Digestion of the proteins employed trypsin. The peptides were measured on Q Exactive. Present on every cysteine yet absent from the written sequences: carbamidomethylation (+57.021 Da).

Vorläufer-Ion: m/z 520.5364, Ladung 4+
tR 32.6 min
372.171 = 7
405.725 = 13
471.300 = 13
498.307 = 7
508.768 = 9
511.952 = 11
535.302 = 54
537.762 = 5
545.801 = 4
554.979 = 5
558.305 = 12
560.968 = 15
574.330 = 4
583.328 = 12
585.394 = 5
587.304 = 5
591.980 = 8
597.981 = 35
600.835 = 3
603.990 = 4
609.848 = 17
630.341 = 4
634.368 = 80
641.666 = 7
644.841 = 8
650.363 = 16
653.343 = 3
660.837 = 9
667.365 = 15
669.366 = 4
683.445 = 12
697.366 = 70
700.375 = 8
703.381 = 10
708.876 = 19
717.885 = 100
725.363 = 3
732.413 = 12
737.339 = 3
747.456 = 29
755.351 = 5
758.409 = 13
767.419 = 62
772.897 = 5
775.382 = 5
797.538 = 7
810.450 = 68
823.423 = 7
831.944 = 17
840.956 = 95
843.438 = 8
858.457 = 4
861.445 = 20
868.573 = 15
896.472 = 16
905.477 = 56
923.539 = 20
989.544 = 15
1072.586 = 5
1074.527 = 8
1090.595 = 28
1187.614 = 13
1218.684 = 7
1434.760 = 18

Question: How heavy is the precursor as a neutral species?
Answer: Applying (m/z − 1.00728) × 4 yields 2078.116 Da.

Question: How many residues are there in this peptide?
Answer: 18 residues.

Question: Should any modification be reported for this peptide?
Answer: No, there is none to report.

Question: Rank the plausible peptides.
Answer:
#1 GVIEFVTDKTKESFHITK (near certain)

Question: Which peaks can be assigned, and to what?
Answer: {"y4": 498.307, "y6": 732.413, "y11++": 667.365, "y13++": 767.419, "y13+++": 511.952, "y14++": 840.956, "y14+++": 560.968, "y15++": 905.477, "y15+++": 603.990, "b8": 861.445, "b9": 989.544, "b10": 1090.595, "b10++": 545.801, "b11": 1218.684, "b11++": 609.848, "b13": 1434.760, "b13++": 717.885, "y13-H2O++": 758.409, "y14-H2O++": 831.944, "y15-H2O++": 896.472, "b8-H2O": 843.438, "b10-H2O": 1072.586, "b11-H2O++": 600.835, "b13-H2O++": 708.876, "SFH internal": 372.171}
Looks chimeric with: TRVPENIIVGFVGR (3+, m/z 519.64): y5 535.302, b5 583.328, y6 634.368, b6 697.366, y7 747.456, b7 810.450, b8 923.539